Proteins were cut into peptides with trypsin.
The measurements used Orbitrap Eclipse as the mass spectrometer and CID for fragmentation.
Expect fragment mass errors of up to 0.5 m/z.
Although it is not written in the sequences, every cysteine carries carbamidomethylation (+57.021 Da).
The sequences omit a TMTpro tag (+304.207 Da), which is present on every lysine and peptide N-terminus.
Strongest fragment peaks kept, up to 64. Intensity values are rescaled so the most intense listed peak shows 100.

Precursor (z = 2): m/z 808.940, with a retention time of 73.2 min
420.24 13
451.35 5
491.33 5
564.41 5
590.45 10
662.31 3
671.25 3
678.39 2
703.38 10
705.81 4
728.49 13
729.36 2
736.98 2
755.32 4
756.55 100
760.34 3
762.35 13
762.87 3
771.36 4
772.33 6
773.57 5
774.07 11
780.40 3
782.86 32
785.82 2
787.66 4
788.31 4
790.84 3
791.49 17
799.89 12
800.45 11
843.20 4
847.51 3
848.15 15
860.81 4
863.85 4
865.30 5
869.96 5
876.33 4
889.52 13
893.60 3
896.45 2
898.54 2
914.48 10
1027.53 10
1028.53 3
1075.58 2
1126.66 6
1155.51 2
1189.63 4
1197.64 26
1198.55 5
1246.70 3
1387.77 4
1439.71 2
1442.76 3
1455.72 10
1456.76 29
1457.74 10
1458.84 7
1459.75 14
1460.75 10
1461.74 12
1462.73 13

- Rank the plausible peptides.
  DAVLGEWNGPVR, probability 0.99

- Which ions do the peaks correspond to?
  y6 728.49 | y8 914.48 | y9 1027.53 | y10 1126.66 | y11 1197.64 | b1 420.24 | b2 491.33 | b3 590.45 | b4 703.38 | b5 760.34 | b6 889.52 | b7 1075.58 | b8 1189.63 | b9 1246.70 | b11 1442.76 | y8-H2O 896.45 | parent-H2O²⁺ 799.89 | y6+i 729.36 | y9+i 1028.53 | y11+i 1198.55

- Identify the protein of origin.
  Siderophore biosynthesis non-ribosomal peptide synthetase modules, Bacillibactin synthetase component F (KY5_0911, A0A291Q2I1), residues 1528 to 1539.